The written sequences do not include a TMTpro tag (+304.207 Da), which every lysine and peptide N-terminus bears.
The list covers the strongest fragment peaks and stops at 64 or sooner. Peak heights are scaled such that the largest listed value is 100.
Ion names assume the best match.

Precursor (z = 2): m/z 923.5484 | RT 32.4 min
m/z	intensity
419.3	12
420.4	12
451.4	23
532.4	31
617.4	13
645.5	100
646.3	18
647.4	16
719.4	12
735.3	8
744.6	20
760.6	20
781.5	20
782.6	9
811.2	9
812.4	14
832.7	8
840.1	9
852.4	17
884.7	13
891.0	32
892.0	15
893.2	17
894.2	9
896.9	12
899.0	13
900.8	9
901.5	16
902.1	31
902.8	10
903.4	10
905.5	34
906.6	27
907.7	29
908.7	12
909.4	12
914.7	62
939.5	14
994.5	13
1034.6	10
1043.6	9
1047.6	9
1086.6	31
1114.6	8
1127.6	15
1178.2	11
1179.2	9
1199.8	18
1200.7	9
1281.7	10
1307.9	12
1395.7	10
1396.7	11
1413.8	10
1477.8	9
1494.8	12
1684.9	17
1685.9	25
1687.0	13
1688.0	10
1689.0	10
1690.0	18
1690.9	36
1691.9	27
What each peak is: 451.4 is y1 +K | 781.5 is y4 +TQT | 939.5 is y6 +SA | 1086.6 is y7 +F | 1199.8 is y8 +L | 1413.8 is y10 +TL | 647.4 is b3 +QTL | 760.6 is b4 +L | 907.7 is b5 +F | 994.5 is b6 +S | 1047.6 is b7-H2O | 914.7 is parent-H2O++ | 782.6 is y4 13C | 908.7 is b5 13C | 1200.7 is y8 13C
Ranking:
1. QTLLFSATQTK: 0.99
Mods: only the fixed ones
Error: -1.9 ppm
Bond coverage: 7 of 10
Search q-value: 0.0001
Protein: Probable ATP-dependent RNA helicase DDX10 (DDX10, Q13206)
Protein positions: 248-258
Taxon: Homo sapiens
Precursor neutral mass: 1845.082 Da
Stretches of unproven order: T2-L3, T8-T10

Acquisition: Source organism: Homo sapiens. Experimental condition: strain: HEK293T; material: cultured cells; extract: AHA-labelled newly synthesized proteins, streptavidin enrichment. Peptides were generated by digestion with trypsin. Spectra were acquired by CID fragmentation; the instrument was Orbitrap Fusion Lumos. Fragment m/z values are accurate only to about 0.5.